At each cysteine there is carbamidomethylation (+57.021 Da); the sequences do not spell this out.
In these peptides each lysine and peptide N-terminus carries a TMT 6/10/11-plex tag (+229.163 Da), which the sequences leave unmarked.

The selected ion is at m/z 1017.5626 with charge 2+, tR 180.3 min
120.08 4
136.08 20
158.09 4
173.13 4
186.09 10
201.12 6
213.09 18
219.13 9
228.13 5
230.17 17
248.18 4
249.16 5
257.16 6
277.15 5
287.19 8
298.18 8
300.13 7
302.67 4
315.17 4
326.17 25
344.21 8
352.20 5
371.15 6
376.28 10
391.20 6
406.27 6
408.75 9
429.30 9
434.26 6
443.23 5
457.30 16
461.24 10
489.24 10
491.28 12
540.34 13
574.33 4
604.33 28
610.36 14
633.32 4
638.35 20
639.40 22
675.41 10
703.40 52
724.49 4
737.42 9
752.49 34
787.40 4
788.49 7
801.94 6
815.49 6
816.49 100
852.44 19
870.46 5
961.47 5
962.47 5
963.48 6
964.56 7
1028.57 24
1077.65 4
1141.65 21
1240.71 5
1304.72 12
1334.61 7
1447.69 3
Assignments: 219.13 = y2+, 344.21 = b1+, 457.30 = b2+, 604.33 = b3+, 703.40 = b4+, 816.49 = b5+, 1028.57 = b7+, 1141.65 = b8+, 1304.72 = b9+, 201.12 = y2-H2O+, 540.34 = b3-CH4SO+, 639.40 = b4-CH4SO+, 752.49 = b5-CH4SO+, 964.56 = b7-CH4SO+, 1077.65 = b8-CH4SO+, 1240.71 = b9-CH4SO+, 429.30 = a2+, 675.41 = a4+, 788.49 = a5+, 158.09 = int. NA-CO, 186.09 = int. NA, 213.09 = int. PD, 228.13 = int. LN, 249.16 = int. LY-CO, 277.15 = int. LY, 300.13 = int. NAGG, 315.17 = int. GGVT, 326.17 = int. IPD, 391.20 = int. YLN, 489.24 = int. PDLY, 136.08 = immonium Y, 230.17 = whole tag
Match: NIM[+15.9949]VIPDLYLNAGGVTV
Posterior probability: 99%
Molecular formula: C89[13C]4H153N20[15N]O27S
Precursor error: +1.8 ppm
Bond coverage: 9 of 16
From protein: Glutamate dehydrogenase 1, mitochondrial (GLUD1, P00367)
Taxon: Homo sapiens
Measured neutral mass: 2033.111 Da
Specificity: one end was not made by the enzyme

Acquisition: The sample was sourced from Homo sapiens. The sample: material: lung tissue; clinical group: never-smoker lung adenocarcinoma without EGFR or ALK alteration; extract: tryptic peptides, high-pH reversed-phase fraction, global proteome; fraction: 8. Protease used: trypsin. The peptide ions were fragmented by HCD; the mass spectrometer was Q Exactive.